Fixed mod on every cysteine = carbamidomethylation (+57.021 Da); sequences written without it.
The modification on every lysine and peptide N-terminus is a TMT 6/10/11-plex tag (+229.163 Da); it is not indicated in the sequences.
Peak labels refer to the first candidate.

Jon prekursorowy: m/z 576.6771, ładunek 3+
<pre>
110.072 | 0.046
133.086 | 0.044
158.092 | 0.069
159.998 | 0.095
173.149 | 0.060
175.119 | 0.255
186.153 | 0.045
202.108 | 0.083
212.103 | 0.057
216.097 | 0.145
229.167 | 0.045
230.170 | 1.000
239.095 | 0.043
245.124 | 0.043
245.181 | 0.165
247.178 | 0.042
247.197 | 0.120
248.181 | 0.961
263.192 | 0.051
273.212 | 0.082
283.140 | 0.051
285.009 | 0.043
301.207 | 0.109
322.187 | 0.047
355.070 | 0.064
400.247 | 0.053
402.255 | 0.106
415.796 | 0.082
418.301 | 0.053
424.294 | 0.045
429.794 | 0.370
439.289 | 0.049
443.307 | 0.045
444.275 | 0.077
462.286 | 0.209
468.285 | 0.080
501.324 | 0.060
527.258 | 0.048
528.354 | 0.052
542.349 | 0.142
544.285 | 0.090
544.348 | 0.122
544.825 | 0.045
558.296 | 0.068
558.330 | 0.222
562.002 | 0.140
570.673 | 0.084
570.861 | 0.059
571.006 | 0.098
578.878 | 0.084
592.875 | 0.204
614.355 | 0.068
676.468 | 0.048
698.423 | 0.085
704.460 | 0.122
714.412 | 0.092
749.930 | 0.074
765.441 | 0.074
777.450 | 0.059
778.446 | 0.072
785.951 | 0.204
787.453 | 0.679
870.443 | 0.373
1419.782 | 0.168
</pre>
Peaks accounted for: 175.119 (y1), 544.285 (y5), 870.443 (y8), 614.355 (y9^2), 714.412 (y11^2), 301.207 (b1), 402.255 (b2), 501.324 (b3), 429.794 (b4^2), 542.349 (b6^2), 592.875 (b7^2), 698.423 (b9^2), 777.450 (b11^2), 158.092 (y1-17), 245.124 (y2-17), 527.258 (y5-17), 273.212 (a1), 570.673 (parent-18^3), 571.006 (parent-17^3), 283.140 (internal PNA), 230.170 (cleaved tag)
Candidate: ATVKPQTPNASR
Assignment confidence: 99%
Elemental formula: C69[13C]8H132N20[15N]2O22 | Error: -0.1 ppm | Intensity explained: 41% | Bond coverage: 8 of 11 | Protein's organism: Synechococcus elongatus | Observed mass: 1727.009 Da | Residues the ladder does not order: P5-Q6, P8-N9, A10-S11

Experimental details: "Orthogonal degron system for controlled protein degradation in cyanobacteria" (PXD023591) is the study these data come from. The biological source of the sample is Synechococcus elongatus PCC 7942 = FACHB-805. Recorded for this sample: strain: PCC 7942; method: TMT labelling, nanoLC-MS/MS Q Exactive HF-X, HCD DDA; mixed conditions: uninduced, 2 h induced, 4 h induced degron system (3 replicates each). Enzymatic digestion was performed using trypsin.